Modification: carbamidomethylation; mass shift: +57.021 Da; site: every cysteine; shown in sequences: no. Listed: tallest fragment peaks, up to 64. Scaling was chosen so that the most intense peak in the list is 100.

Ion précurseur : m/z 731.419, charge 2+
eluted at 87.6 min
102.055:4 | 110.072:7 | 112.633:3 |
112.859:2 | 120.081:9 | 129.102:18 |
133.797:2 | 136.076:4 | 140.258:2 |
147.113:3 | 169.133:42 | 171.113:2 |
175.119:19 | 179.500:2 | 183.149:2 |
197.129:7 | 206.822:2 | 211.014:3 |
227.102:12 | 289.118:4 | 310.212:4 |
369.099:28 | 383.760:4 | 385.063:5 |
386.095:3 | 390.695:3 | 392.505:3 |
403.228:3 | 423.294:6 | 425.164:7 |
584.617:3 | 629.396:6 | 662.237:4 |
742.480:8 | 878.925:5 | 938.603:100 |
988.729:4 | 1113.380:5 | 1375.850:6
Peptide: [Gln->pyro-Glu]-QSEPVPVLLILDR (prob. 0.99)
Mods: cyclisation to pyroglutamate on the N-terminus
Elemental formula: C67H112N16O20
Backbone bonds with an ion: 6 of 12
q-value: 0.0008
Protein's organism: Schistosoma mansoni
Peaks accounted for:
m/z 175.119: y(1)
m/z 403.228: y(3)
m/z 629.396: y(5)
m/z 742.480: y(6)
m/z 938.603: y(8)
m/z 425.164: b(4)
m/z 310.212: PVL internal
m/z 423.294: PVLL internal
m/z 102.055: E immonium

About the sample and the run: Taxonomy: Schistosoma mansoni. Recorded for this sample: material: esophageal fragment; time: adult, 45 days after mouse infection. Cleaved with trypsin.